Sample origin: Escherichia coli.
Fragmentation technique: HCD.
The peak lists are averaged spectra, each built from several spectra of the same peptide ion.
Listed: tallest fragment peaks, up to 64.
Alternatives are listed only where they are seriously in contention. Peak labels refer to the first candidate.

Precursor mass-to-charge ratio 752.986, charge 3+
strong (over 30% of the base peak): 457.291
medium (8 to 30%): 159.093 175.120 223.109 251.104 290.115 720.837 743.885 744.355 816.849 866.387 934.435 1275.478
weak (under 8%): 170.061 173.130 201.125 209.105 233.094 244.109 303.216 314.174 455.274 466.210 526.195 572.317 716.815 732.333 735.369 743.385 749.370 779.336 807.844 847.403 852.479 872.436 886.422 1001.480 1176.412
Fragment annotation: 175.12 = y1; 303.22 = y2; 457.29 = y4; 572.32 = y5; 735.37 = y6; 872.44 = y7; 1001.48 = y8; 716.82 = y12++; 816.85 = y14++; 866.39 = y15++; 251.10 = b2; 526.20 = b4; 807.84 = y14-H2O++; 233.09 = b2-H2O; 290.12 = b3-H2O; 223.11 = a2; 159.09 = imm(W)
Proposed peptides:
1) YSGW[Dioxidation]VEASDNDEHYDPGKR [99%]
Modified residues: dioxidation on W4; Molecular formula: C96H133N27O37; Calculated mass: 2255.9356 Da; Explained intensity: 63%; Residues whose order the peaks leave open: Y1-S2, G3-W4, E6-A7, S8-D11, P16-G17